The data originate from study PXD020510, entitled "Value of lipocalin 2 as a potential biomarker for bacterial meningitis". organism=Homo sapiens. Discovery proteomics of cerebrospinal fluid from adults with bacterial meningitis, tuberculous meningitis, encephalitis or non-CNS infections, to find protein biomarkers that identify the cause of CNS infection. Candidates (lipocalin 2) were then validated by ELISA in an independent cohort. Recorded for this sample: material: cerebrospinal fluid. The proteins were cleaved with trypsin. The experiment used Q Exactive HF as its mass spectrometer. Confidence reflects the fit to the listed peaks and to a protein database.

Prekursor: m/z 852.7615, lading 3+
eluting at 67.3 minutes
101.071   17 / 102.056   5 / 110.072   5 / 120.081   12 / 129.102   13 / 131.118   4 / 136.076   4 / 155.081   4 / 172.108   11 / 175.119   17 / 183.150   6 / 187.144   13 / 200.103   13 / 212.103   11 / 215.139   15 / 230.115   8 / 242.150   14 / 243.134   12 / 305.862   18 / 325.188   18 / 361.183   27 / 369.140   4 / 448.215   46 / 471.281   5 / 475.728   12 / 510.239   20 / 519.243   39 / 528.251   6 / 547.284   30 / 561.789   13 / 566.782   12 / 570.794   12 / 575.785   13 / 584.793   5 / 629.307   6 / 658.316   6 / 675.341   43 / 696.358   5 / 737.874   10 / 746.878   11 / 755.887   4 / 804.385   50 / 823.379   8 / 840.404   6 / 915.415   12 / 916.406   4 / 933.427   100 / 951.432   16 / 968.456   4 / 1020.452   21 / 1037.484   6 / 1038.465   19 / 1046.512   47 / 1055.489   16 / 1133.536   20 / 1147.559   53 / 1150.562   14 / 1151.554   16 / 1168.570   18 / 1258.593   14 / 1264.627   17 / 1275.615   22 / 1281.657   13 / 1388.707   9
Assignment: QALNEHFQSILQTLEEQVSGER - very high
Mods: none; Share of listed intensity explained: 83%; Backbone bonds with an ion: 15 of 21; Organism: Homo sapiens; Observed mass: 2555.263 Da; Residues whose order the peaks leave open: Q1-A2, L3-F7, G20-E21
Annotation: 101.071 (a(1)), 102.056 (immonium E), 110.072 (immonium H), 120.081 (immonium F), 172.108 (a(2)), 175.119 (y(1)), 187.144 (internal-TL-CO), 200.103 (b(2)), 212.103 (internal-QT-H2O), 215.139 (internal-TL), 230.115 (internal-QT), 242.150 (internal-LQ), 243.134 (internal-LE), 361.183 (y(3)), 448.215 (y(4)), 475.728 (b(8)-H2O++), 519.243 (b(9)-H2O++), 528.251 (b(9)++), 547.284 (y(5)), 575.785 (b(10)-H2O++), 584.793 (b(10)++), 629.307 (y(11)-H2O++), 658.316 (y(6)-NH3), 675.341 (y(6)), 696.358 (b(12)-H2O++), 746.878 (b(13)-H2O++), 755.887 (b(13)++), 804.385 (y(7)), 823.379 (b(7)-NH3), 840.404 (b(7)), 915.415 (y(8)-H2O), 916.406 (y(8)-NH3), 933.427 (y(8)), 951.432 (b(8)-NH3), 968.456 (b(8)), 1037.484 (b(9)-H2O), 1038.465 (b(9)-NH3), 1046.512 (y(9)), 1055.489 (b(9)), 1147.559 (y(10)), 1150.562 (b(10)-H2O), 1151.554 (b(10)-NH3), 1168.570 (b(10)), 1258.593 (y(11)-NH3), 1264.627 (b(11)-NH3), 1275.615 (y(11)), 1281.657 (b(11)), 1388.707 (y(12))